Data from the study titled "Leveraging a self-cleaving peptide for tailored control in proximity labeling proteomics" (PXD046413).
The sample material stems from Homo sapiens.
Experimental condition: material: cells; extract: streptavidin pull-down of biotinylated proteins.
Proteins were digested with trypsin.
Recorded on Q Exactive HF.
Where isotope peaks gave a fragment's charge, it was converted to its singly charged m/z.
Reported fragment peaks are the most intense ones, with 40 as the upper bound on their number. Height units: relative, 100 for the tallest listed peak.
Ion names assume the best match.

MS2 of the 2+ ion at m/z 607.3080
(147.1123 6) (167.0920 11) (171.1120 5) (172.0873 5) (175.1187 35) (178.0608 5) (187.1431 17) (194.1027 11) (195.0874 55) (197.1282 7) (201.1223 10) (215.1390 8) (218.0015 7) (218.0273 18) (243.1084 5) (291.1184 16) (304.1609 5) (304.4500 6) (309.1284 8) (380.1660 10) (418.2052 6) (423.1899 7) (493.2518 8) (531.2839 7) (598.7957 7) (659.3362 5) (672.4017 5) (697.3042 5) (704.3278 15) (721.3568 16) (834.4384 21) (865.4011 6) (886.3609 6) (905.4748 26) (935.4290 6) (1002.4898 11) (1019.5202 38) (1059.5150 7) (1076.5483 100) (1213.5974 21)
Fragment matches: 175.12 = y1 +R; 304.16 = y2 +E; 418.21 = y3 +N; 531.28 = y4 +L; 721.36 = y5 +W[+3.9949]; 834.44 = y6 +L; 905.47 = y7 +A; 1019.52 = y8 +N; 1076.55 = y9 +G; 195.09 = b2 +HG; 309.13 = b3 +N; 380.17 = b4 +A; 493.25 = b5 +L; 704.33 = y5-NH3; 1002.49 = y8-NH3; 1059.52 = y9-NH3; 291.12 = b3-H2O; 167.09 = a2; 598.80 = precursor-NH3++; 1213.60 = precursor; 243.11 = internal-GNA
Top candidate: HGNALW[+3.9949]LNER
Reliability: very likely, 90%
Could also be: none close
Mods: oxidation to kynurenine on W6; Monoisotopic mass: 1212.6000 Da; Error: +1.2 ppm; Share of listed intensity explained: 75%; Bond coverage: 9 of 9; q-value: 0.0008; Order taken from the database: none